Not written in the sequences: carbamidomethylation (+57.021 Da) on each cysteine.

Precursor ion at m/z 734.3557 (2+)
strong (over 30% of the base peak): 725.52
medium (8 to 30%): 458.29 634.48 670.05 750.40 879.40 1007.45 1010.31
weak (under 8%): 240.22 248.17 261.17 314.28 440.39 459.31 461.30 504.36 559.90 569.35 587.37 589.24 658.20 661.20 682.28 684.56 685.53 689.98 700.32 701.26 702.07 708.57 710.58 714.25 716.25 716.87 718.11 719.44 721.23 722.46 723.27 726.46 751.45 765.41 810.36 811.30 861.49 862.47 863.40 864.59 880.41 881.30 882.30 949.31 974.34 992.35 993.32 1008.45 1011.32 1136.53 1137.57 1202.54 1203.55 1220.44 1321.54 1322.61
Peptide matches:
  EAMEKEYEPLTK: 99%
Modified residues: none | Molecular formula: C64H102N14O23S | Calculated monoisotopic mass: 1466.6963 Da | Mass error: +0.4 ppm | Backbone bonds with an ion: 10 of 11 | Measured neutral mass: 1466.697 Da
Peak assignments:
248.17: y2
458.29: y4
459.31: y4+i
504.36: y8^2
587.37: y5
634.48: y10^2
670.05: y11^2
700.32: b6-18
725.52: p-18^2
750.40: y6
751.45: y6+i
861.49: y7-18
879.40: y7
880.41: y7+i
992.35: b8-18
1007.45: y8
1008.45: y8+i
1010.31: b8
1011.32: b8+i
1136.53: y9
1137.57: y9+i
1220.44: b10
1321.54: b11
1322.61: b11+i

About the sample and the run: The sample under study is from Magallana gigas. Digestion of the proteins employed trypsin. Fragment m/z values are accurate only to about 0.5.